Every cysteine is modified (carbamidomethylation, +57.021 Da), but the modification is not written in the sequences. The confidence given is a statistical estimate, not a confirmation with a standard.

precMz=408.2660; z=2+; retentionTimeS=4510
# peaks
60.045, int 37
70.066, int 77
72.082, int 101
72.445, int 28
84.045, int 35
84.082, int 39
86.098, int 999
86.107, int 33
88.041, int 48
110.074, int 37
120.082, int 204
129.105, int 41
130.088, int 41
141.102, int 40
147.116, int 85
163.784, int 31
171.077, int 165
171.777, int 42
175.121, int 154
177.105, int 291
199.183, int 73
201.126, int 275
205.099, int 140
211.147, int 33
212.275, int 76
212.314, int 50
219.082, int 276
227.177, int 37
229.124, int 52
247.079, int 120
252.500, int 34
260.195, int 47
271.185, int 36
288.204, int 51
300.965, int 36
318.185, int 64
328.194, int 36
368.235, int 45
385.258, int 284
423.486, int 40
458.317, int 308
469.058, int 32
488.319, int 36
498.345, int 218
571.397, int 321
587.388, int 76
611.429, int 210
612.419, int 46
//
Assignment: GFILPIR, confident
Precursor error: +13.4 ppm
Explained intensity: 52%
Bonds covered: 5 of 6
Source protein: C-1-tetrahydrofolate synthase, cytoplasmic (MTHFD1, P11586)
Residues: 883-889
Measured neutral mass: 814.517 Da
Termini: one end was not made by the enzyme
Order not shown by the fragments: G1-F2
Assigned peaks: imm. P = 70.066, imm. L/I = 86.098, imm. F = 120.082, y1 = 175.121, a2 = 177.105, int(IL-CO) = 199.183, b2 = 205.099, int(LP) = 211.147, int(IL) = 227.177, y2 = 288.204, b3 = 318.185, y3-NH3 = 368.235, y3 = 385.258, y4 = 498.345, y5 = 611.429

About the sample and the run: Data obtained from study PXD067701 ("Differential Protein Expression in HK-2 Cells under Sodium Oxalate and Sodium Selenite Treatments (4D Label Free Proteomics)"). The origin of the sample is Homo sapiens. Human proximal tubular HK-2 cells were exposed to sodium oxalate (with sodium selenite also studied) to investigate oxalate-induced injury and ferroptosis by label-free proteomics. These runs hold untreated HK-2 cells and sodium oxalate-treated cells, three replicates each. Recorded for this sample: strain: HK-2; material: cells. The proteins were cleaved with trypsin. Spectra from Q Exactive, fragmentation method HCD.